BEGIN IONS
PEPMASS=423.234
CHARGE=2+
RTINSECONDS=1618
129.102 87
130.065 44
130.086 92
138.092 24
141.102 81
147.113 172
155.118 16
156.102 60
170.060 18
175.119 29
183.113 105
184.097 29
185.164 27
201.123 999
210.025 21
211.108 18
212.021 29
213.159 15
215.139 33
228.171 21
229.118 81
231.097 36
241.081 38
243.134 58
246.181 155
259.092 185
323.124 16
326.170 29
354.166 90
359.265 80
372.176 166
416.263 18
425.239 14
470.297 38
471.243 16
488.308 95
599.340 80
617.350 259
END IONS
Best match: DLEELVK 99%
Mods: none
Molecular formula: C37H64N8O14
Monoisotopic mass: 844.4542 Da
Matched intensity: 84%
Bonds covered: 5 of 6
Precursor neutral mass: 844.453 Da
Ion assignments:
129.102 y1-H2O
130.086 y1-NH3
147.113 y1
185.164 LV-CO internal
201.123 a2
211.108 b2-H2O
213.159 LV internal
215.139 LE-CO internal
228.171 y2-H2O
229.118 b2
231.097 EE-CO internal
241.081 EE-H2O internal
243.134 LE internal
246.181 y2
259.092 EE internal
354.166 LEE-H2O internal
359.265 y3
372.176 LEE internal
470.297 y4-H2O
471.243 EELV internal
488.308 y4
599.340 y5-H2O
617.350 y5

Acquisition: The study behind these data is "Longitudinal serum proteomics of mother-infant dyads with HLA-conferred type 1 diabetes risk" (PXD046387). The sample was prepared from Homo sapiens. Sample conditions: material: serum; clinical group: HLA-conferred type 1 diabetes risk. Digestion enzyme: trypsin. Fragmentation by HCD; spectra measured on Q Exactive HF.